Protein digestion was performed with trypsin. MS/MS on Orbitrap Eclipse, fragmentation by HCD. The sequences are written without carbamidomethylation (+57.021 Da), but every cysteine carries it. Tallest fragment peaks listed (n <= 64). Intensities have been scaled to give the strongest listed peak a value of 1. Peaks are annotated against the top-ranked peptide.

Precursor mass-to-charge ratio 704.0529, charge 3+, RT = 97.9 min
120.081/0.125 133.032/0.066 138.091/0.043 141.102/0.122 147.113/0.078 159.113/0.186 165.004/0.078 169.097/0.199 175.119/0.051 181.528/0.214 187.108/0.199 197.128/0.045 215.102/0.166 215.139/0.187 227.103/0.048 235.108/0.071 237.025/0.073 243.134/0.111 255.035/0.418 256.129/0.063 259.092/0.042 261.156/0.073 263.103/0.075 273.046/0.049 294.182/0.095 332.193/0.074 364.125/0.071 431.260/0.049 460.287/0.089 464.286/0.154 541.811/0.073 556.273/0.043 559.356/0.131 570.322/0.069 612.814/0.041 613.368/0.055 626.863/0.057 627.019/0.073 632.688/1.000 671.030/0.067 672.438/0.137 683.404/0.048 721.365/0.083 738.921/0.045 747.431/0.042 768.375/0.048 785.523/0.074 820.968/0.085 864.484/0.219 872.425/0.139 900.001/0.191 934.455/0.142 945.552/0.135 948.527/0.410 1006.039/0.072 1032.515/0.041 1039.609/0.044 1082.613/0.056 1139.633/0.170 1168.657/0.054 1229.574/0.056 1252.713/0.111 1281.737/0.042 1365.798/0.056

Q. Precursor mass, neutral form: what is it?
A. 2109.137 Da, which is the difference m/z − 1.00728 multiplied by 3.

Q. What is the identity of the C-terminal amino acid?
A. R, arginine.

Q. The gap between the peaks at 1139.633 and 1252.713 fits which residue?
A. Gap 113.080: leucine or isoleucine (L/I), residue mass 113.084.

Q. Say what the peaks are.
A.
175.12  y1 +R
460.29  y4 +TLA
559.36  y5 +V
672.44  y6 +L
785.52  y7 +L
945.55  y8 +C
1082.61  y9 +H
541.81  y9^2
1139.63  y10 +G
570.32  y10^2
1252.71  y11 +L
626.86  y11^2
1365.80  y12 +L
683.40  y12^2
747.43  y13^2 +Q
820.97  y14^2 +F
864.48  y15^2 +S
900.00  y16^2 +A
948.53  y17^2 +P
632.69  y17^3
1006.04  y18^2 +D
671.03  y18^3
215.10  b2 +VD
738.92  y13-17^2
187.11  a2
256.13  internal-PAS
120.08  immonium F

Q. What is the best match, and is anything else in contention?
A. VDPASFQLLGHCLLVTLAR
Estimated probability: 0.99
Close rivals: nothing close